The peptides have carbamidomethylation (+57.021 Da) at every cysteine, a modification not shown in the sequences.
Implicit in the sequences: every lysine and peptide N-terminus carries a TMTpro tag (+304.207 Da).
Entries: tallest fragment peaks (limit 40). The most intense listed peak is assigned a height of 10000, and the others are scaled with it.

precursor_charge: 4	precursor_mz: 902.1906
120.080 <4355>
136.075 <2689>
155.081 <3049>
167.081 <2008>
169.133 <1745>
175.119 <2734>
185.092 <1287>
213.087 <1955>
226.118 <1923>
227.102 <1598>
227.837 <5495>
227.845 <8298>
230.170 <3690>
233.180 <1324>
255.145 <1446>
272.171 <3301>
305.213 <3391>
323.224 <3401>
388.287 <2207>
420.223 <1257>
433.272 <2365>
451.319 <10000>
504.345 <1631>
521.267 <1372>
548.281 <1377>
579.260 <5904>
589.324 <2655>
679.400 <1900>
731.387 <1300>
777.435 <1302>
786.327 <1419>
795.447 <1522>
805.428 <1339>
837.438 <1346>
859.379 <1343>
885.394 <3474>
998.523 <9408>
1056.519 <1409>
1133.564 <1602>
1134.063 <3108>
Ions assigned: 175.119 y1 +R, 272.171 y2 +P, 998.523 y10, 433.272 b1 +Q, 255.145 y2-NH3, 589.324 b3-H3PO4, 305.213 tag ion
Plausible peptides:
1. QSS[+79.9663]PSTNAALPGPPAQLM[+15.9949]DSSAVPGTALGTEPR: possible, 40%
2. QS[+79.9663]SPSTNAALPGPPAQLM[+15.9949]DSSAVPGTALGTEPR: unlikely, 15%
Too few site-determining ions to place the modification firmly.

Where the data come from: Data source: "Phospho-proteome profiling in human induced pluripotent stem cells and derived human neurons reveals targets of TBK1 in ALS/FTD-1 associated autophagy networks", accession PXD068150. Sample origin: Homo sapiens. Cleavage enzyme: trypsin. These are HCD spectra.